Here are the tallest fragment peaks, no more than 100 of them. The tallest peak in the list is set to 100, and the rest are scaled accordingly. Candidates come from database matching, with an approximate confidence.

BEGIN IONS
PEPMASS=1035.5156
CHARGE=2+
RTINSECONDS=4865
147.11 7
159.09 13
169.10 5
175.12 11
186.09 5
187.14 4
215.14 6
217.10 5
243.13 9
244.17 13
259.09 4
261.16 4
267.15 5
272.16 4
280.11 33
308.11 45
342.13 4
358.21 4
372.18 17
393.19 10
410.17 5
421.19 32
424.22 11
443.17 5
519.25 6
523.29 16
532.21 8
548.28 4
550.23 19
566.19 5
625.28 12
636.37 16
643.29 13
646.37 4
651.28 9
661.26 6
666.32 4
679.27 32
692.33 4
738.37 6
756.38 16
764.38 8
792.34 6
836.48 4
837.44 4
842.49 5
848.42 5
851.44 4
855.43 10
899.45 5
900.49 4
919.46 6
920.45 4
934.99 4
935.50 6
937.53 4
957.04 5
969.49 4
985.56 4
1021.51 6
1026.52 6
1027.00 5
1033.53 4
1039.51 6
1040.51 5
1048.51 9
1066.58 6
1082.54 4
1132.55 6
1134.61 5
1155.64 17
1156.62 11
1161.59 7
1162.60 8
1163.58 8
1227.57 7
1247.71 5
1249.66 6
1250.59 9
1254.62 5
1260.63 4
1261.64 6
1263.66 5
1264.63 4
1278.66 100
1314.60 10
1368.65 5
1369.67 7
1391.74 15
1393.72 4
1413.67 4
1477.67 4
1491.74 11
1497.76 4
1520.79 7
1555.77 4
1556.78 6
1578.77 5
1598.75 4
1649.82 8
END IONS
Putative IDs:
1. C[Carbamidomethyl]FIEEIPDETTVIVNYK (prob. 0.90)
Modified residues: carbamidomethylation on C1
Formula: C93H144N20O31S
Monoisotopic mass: 2069.0027 Da
Error: +6.7 ppm
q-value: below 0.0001
Source protein: GOLD domain-containing protein (A0A7M7LJH2)
Location: 33-49
Taxon: Nasonia vitripennis
Neutral mass: 2069.017 Da
Peak identities: {"1278.66": "y11+", "308.11": "b2+", "280.11": "a2+", "421.19": "b3+", "679.27": "b5+", "550.23": "b4+", "372.18": "internal-IEE", "636.37": "y5+", "523.29": "y4+", "1391.74": "y12+", "643.29": "internal-PDETTV", "424.22": "y3+", "393.19": "a3+", "243.13": "internal-IE", "651.28": "a5+", "1649.82": "y14+", "532.21": "b4-H2O+", "1163.58": "y10-H2O+", "1520.79": "y13+", "147.11": "y1+", "1026.52": "p-H2O++", "661.26": "b5-H2O+", "1066.58": "y9+", "792.34": "b6+", "1261.64": "y11-NH3+", "215.14": "internal-IE-CO", "519.25": "internal-FIEE", "443.17": "internal-PDET", "1027.00": "p-NH3++", "259.09": "internal-EE", "1260.63": "y11-H2O+", "937.53": "y8+", "261.16": "internal-FI", "836.48": "y7+", "342.13": "internal-PDE"}

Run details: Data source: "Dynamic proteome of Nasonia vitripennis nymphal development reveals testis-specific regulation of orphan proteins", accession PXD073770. Sample: Nasonia vitripennis. The proteins had been digested by trypsin. Acquisition was done on Q Exactive HF.